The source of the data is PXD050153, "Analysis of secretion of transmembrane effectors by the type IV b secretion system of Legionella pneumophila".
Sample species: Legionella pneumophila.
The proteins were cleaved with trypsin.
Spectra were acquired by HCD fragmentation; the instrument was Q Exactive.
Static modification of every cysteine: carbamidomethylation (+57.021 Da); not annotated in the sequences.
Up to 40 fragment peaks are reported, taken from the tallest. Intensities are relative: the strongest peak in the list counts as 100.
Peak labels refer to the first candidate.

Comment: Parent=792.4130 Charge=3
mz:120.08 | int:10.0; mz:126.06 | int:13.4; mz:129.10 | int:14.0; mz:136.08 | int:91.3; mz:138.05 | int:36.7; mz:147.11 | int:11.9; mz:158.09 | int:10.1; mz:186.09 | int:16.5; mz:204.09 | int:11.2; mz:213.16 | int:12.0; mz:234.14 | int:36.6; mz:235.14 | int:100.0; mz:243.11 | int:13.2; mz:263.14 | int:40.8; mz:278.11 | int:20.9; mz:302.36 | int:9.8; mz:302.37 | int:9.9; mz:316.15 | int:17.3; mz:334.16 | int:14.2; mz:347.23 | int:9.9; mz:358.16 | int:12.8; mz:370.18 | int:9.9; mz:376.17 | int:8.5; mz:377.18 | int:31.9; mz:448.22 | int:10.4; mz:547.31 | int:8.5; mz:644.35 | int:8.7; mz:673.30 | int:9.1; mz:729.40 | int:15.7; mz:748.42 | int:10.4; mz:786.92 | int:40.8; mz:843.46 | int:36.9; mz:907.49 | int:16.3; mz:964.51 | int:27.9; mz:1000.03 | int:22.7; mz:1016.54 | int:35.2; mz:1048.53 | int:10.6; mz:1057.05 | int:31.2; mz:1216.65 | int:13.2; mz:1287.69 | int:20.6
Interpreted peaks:
* 129.10 = y(1)-H2O
* 136.08 = imm(Y)
* 147.11 = y(1)
* 158.09 = int. NA-CO
* 186.09 = int. NA
* 234.14 = y(2)
* 235.14 = a(2)
* 243.11 = int. NQ
* 263.14 = b(2)
* 278.11 = int. YN
* 347.23 = y(3)
* 377.18 = b(3)
* 448.22 = b(4)
* 547.31 = y(5)
* 644.35 = y(12)^2+
* 729.40 = y(14)^2+
* 786.92 = y(15)^2+
* 843.46 = y(16)^2+
* 907.49 = y(17)^2+
* 964.51 = y(18)^2+
* 1000.03 = y(19)^2+
* 1016.54 = y(9)
* 1048.53 = y(20)-NH3^2+
* 1057.05 = y(20)^2+
* 1216.65 = y(11)
* 1287.69 = y(12)
Peptide call: VYNANQIDAVASLPTRDEAISK (confidence 99%)
Modified residues: none; Mass error: +1.8 ppm; Bond coverage: 14 of 21; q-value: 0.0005; Organism: Legionella pneumophila; Residues whose order the peaks leave open: V1-Y2, A9-V10, S12-L13, P14-D17, E18-A19